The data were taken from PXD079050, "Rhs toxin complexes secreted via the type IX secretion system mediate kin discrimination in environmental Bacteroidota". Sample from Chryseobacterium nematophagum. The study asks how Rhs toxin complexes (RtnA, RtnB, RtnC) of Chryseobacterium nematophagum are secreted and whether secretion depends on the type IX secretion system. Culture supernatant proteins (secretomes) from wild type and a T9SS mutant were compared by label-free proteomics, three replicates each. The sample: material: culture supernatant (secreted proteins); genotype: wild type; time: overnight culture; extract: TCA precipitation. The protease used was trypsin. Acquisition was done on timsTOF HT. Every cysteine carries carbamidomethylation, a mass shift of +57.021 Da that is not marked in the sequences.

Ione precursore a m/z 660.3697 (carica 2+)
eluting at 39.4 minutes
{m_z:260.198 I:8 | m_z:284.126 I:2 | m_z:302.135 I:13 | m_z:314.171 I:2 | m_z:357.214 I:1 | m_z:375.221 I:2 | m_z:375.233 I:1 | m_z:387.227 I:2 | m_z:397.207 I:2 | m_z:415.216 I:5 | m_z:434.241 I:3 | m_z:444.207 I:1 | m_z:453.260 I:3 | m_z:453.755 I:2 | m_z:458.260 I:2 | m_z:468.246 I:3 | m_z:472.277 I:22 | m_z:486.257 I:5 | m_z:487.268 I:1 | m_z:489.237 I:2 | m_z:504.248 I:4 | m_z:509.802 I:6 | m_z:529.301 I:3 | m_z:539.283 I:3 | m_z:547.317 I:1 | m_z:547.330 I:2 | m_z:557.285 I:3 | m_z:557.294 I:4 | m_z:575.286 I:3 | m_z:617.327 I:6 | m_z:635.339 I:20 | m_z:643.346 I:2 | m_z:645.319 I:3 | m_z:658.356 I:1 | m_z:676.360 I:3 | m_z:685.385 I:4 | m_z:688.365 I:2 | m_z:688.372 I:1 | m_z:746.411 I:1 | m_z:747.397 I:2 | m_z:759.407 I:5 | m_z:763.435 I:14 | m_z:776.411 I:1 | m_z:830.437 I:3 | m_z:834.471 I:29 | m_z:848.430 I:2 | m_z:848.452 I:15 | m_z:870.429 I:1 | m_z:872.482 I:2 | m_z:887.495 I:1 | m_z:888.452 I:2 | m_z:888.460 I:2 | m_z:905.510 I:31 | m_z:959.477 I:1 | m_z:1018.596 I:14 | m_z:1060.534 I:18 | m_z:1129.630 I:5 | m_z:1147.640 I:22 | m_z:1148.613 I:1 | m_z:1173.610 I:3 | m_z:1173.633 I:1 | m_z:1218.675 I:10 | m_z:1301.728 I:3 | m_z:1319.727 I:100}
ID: TAELAAKYPDIK (0.99)
Elemental formula: C60H98N14O19
Theoretical neutral mass: 1318.7133 Da
Backbone bonds with an ion: 11 of 11
Precursor neutral mass: 1318.725 Da
Peaks accounted for: 260.20 is y2 | 284.13 is b3-18 | 302.14 is b3 | 314.17 is internal AEL | 357.21 is y3-18 | 375.22 is y3 | 387.23 is a4 | 397.21 is b4-18 | 415.22 is b4 | 434.24 is internal AAKY | 453.26 is y8(2+) | 458.26 is a5 | 468.25 is b5-18 | 472.28 is y4 | 486.26 is b5 | 489.24 is internal YPDI | 504.25 is internal KYPD | 509.80 is y9(2+) | 529.30 is a6 | 539.28 is b6-18 | 557.29 is b6 | 617.33 is y5-18 | 635.34 is y5 | 685.39 is b7 | 746.41 is y6-17 | 763.44 is y6 | 830.44 is b8-18 | 834.47 is y7 | 848.45 is b8 | 887.50 is y8-18 | 905.51 is y8 | 1018.60 is y9 | 1060.53 is b10 | 1129.63 is y10-18 | 1147.64 is y10 | 1173.61 is b11 | 1218.68 is y11 | 1319.73 is prec